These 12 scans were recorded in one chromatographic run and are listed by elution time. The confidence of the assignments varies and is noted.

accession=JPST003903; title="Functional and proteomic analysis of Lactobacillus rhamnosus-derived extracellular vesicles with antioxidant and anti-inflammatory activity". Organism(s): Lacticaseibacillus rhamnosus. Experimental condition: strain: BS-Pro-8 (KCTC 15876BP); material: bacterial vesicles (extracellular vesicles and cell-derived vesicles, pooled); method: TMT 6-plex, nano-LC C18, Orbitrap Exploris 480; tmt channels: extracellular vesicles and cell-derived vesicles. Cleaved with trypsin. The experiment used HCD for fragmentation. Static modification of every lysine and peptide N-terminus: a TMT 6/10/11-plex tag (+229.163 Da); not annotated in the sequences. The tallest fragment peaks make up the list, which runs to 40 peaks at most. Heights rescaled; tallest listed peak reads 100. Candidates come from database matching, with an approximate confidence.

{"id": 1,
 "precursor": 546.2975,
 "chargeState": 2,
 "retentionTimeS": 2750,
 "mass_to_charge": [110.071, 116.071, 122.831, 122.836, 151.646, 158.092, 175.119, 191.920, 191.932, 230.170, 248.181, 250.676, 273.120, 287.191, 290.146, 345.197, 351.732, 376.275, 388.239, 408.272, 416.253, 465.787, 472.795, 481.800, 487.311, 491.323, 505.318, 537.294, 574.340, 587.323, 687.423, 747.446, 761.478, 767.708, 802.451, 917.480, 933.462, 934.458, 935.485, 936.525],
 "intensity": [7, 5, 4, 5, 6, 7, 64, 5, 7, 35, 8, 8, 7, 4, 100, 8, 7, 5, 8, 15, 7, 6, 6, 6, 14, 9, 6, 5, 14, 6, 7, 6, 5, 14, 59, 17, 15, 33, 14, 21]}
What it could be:
#1 GTVSLDDR: 95%
Mods: only the fixed ones
Intensity explained: 58%
Matched peaks:
mz,ion
158.092,y1-NH3
175.119,y1
230.170,cleaved tag
273.120,y2-NH3
287.191,b1
290.146,y2
388.239,b2
487.311,b3
537.294,precursor-H2O++
574.340,b4
687.423,b5
802.451,b6
917.480,b7

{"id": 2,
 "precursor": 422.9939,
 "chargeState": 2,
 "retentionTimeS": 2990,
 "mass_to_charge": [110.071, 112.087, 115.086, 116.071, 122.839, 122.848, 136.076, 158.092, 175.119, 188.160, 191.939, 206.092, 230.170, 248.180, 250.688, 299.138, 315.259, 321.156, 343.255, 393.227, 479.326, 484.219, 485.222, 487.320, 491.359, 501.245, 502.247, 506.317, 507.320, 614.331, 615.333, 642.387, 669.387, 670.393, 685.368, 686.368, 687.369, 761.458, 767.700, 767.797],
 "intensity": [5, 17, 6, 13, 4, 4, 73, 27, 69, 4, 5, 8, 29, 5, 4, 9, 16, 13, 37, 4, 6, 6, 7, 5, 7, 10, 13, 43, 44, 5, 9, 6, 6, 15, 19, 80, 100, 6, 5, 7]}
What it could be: unassigned

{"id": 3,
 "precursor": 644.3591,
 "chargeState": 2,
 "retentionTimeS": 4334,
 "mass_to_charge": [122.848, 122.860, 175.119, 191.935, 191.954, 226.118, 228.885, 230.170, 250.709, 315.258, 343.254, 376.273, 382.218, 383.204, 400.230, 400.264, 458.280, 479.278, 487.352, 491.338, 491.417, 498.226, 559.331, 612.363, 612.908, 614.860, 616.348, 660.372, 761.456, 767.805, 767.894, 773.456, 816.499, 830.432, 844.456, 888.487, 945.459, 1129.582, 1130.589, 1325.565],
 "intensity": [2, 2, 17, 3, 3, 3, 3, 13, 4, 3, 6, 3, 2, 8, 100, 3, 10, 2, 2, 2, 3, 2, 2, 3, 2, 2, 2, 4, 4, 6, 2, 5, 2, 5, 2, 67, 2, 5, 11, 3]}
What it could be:
#1 LDTTIDPQR: 98%
Mods: only the fixed ones
Intensity explained: 77%
Matched peaks:
mz,ion
175.119,y1
226.118,internal-PQ
230.170,cleaved tag
315.258,a1
343.254,b1
382.218,y3-H2O
383.204,y3-NH3
400.230,y3
458.280,b2
498.226,y4-NH3
559.331,b3
660.372,b4
773.456,b5
830.432,y7
888.487,b6
945.459,y8

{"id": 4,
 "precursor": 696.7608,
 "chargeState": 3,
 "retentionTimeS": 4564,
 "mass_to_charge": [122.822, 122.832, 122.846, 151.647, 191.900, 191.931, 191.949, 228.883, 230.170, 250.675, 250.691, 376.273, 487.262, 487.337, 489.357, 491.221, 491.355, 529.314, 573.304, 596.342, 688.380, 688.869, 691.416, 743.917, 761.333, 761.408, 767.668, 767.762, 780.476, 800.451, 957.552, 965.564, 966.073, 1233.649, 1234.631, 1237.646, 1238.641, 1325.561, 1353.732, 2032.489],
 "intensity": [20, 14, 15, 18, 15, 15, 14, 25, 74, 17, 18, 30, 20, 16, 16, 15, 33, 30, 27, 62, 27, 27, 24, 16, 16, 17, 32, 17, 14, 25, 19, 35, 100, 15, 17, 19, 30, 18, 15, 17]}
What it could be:
#1 AIDQTQKNEIIK: 65%
Matched peaks:
mz,ion
230.170,cleaved tag
376.273,y1
489.357,y2
529.314,b3
743.917,b9++
780.476,y9++
800.451,b10++

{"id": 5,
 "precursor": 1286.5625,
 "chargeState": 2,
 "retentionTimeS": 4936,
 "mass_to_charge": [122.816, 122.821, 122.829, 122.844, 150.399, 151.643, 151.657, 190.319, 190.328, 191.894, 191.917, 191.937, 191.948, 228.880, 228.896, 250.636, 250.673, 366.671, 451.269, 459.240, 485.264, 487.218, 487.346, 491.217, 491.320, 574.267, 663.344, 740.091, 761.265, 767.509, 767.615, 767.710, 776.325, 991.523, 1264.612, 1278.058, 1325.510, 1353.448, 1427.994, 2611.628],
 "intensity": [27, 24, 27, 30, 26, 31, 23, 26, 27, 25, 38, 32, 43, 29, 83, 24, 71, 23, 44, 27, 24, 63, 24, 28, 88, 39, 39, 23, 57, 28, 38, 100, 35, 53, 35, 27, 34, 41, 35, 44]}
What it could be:
#1 NDDSDTGSDGDSADTQVPDYIR: 90%
Mods: only the fixed ones
Intensity explained: 19%
Matched peaks:
mz,ion
451.269,y3
459.240,b2
574.267,b3
663.344,y5
776.325,b5
991.523,y8
1264.612,y11
1278.058,precursor-NH3++

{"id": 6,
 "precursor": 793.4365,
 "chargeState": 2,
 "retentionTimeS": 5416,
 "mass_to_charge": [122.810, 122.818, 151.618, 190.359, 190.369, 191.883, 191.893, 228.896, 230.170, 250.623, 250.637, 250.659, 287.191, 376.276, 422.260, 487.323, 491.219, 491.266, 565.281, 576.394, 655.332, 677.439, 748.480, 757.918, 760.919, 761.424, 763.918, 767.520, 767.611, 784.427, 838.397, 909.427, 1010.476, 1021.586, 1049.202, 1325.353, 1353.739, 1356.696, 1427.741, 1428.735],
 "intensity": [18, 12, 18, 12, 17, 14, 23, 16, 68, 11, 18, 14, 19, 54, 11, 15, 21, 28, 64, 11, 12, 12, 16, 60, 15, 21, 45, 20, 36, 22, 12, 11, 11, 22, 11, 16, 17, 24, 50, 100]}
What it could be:
#1 GM(ox)GM(ox)TGLTVTK: 45%
Matched peaks:
mz,ion
230.170,cleaved tag
287.191,b1
376.276,y1
576.394,y3
677.439,y4
784.427,precursor-H2O++
909.427,b7
1010.476,b8

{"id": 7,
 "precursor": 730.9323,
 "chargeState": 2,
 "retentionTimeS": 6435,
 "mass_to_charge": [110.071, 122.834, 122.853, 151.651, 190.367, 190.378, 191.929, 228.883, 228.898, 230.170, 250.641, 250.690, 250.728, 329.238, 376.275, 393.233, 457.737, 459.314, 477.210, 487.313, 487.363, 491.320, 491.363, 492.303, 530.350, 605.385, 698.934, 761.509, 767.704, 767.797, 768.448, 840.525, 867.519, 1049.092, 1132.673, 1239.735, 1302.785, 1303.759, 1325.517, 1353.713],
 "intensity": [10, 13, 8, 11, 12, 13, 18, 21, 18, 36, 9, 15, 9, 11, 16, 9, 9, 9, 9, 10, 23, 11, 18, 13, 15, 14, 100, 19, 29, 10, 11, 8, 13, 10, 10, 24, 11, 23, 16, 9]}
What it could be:
#1 YVLYVAM(ox)K: 90%
Mods: oxidation on M7
Intensity explained: 36%
Matched peaks:
mz,ion
230.170,cleaved tag
376.275,y1
393.233,b1
459.314,y2-CH4SO
492.303,b2
530.350,y3-CH4SO
605.385,b3
698.934,precursor-CH4SO++
768.448,b4
867.519,b5

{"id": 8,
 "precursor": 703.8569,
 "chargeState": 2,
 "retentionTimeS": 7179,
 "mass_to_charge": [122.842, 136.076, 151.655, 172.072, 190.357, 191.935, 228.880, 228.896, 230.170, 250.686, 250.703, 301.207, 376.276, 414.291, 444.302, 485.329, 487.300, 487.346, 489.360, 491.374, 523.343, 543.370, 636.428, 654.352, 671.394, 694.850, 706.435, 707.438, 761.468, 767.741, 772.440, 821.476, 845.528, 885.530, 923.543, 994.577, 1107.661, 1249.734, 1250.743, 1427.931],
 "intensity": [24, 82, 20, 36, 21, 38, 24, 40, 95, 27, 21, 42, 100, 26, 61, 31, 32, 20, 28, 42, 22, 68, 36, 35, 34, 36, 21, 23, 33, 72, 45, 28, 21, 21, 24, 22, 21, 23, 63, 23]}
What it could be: no reliable match
Seems to contain ions of: AIAATDLFK (2+), giving y1 376.276, b2 414.291, b3 485.329, y2 523.343, y3 636.428, b6 772.440, b7 885.530, y6 923.543, y7 994.577, y8 1107.661

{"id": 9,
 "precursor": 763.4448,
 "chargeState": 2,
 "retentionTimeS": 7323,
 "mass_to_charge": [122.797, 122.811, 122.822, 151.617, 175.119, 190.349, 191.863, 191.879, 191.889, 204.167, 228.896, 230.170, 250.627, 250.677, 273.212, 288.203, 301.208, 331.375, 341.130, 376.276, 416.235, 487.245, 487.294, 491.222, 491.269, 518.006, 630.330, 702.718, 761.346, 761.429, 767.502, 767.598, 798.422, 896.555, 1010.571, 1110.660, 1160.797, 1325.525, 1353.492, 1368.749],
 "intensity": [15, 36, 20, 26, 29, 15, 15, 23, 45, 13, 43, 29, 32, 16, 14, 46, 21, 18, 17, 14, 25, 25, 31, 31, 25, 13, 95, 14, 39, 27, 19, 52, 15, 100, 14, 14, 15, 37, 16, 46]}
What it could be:
#1 ADVDPAVIVEIR: 95%
Mods: only the fixed ones
Intensity explained: 35%
Matched peaks:
mz,ion
175.119,y1
230.170,cleaved tag
273.212,a1
288.203,y2
301.208,b1
416.235,b2
630.330,b4
798.422,b6
896.555,y8
1010.571,b8
1110.660,y10

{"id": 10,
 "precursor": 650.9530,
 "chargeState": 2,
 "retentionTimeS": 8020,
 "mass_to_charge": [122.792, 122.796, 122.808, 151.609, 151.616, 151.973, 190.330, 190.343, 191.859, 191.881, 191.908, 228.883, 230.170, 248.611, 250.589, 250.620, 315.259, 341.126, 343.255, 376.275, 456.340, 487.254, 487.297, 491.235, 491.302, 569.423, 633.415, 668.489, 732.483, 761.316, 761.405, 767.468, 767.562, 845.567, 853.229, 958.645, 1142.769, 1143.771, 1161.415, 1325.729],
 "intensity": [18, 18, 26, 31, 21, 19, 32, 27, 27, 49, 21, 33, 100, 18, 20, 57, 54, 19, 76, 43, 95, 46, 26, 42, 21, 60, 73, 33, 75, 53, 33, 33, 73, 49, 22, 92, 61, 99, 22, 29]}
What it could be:
#1 ILIVGSLK: 80%
Matched peaks:
mz,ion
230.170,cleaved tag
315.259,a1
343.255,b1
376.275,y1
456.340,b2
569.423,b3
633.415,y4
668.489,b4
732.483,y5
845.567,y6
958.645,y7

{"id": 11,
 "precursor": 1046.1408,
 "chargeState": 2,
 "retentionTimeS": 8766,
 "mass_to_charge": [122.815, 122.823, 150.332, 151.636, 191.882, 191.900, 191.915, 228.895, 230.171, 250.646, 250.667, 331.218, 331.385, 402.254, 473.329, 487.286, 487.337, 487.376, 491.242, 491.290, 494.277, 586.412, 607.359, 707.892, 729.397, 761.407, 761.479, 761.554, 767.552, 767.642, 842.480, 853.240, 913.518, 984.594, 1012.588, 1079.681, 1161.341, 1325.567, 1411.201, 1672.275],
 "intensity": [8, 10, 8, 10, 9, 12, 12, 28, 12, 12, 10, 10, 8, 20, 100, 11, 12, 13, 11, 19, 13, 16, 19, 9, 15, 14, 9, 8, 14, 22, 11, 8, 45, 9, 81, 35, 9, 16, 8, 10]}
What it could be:
#1 TAPETIAVPPIWIPK: 95%
Mods: only the fixed ones
Intensity explained: 55%
Matched peaks:
mz,ion
230.171,cleaved tag
331.218,b1
402.254,b2
473.329,y2
494.277,internal-PPIW
586.412,y3
607.359,internal-PPIWI
729.397,b5
842.480,b6
913.518,b7
984.594,a8
1012.588,b8
1079.681,y7

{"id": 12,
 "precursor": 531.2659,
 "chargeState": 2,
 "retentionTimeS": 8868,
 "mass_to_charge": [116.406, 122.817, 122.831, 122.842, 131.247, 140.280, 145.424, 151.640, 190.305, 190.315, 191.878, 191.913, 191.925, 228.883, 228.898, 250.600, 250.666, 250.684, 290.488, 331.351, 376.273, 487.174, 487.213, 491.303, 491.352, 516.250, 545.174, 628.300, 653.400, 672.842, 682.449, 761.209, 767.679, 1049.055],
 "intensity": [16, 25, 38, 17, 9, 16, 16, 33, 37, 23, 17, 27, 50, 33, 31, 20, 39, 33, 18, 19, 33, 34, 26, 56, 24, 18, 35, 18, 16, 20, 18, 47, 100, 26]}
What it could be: not identified